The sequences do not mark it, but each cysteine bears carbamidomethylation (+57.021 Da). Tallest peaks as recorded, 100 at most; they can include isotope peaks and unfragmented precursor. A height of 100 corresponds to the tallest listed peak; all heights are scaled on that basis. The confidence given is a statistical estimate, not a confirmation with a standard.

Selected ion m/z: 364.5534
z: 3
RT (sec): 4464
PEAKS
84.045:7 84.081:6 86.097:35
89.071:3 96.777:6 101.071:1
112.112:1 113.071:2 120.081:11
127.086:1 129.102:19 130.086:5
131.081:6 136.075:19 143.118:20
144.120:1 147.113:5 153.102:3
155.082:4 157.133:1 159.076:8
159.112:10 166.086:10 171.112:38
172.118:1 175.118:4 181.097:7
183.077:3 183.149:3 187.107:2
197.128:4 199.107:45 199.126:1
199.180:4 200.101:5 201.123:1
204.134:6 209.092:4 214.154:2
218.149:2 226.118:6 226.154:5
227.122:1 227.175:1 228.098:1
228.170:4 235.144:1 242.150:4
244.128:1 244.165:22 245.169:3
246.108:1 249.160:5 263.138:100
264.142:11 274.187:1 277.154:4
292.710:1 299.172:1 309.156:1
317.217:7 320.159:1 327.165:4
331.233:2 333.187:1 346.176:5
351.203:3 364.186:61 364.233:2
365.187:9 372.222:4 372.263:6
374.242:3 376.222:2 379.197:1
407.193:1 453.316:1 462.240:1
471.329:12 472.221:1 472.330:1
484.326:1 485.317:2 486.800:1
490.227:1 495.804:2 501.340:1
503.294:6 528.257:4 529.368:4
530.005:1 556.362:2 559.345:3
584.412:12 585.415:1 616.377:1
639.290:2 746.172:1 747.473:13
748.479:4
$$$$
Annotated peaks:
mz,ion
147.113,y1+ +K
244.165,y2+ +P
372.263,y3+ +K
471.329,y4+ +V
584.412,y5+ +I
292.710,y5++
747.473,y6+ +Y
374.242,y6++
495.804,y9++ +GSV
159.076,b2+ +TG
246.108,b3+ +S
129.102,y1-H2O+
130.086,y1-NH3+
226.154,y2-H2O+
453.316,y4-H2O+
486.800,y9-H2O++
228.098,b3-H2O+
327.165,b4-H2O+
490.227,b5-H2O+
131.081,a2+
226.118,int GSV-H2O
244.128,int GSV
376.222,int VYI
407.193,int GSVY
84.081,immonium K-NH3
86.097,immonium L/I
136.075,immonium Y
227.122,int GSV-H2O iso1
245.169,y2+ iso1
472.330,y4+ iso1
585.415,y5+ iso1
748.479,y6+ iso1
Sequence: TGSVYIVKPK
Certainty: very strong, 99%
Alternatives: none
Calculated monoisotopic mass: 1090.6386 Da; Precursor error: -0.3 ppm; Intensity explained: 31%; Bond coverage: 9 of 9; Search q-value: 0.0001; Residues whose order the peaks leave open: none

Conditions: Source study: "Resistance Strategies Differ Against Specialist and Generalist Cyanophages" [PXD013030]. Proteins were cut into peptides with trypsin. How were the spectra acquired? On Q Exactive, using HCD.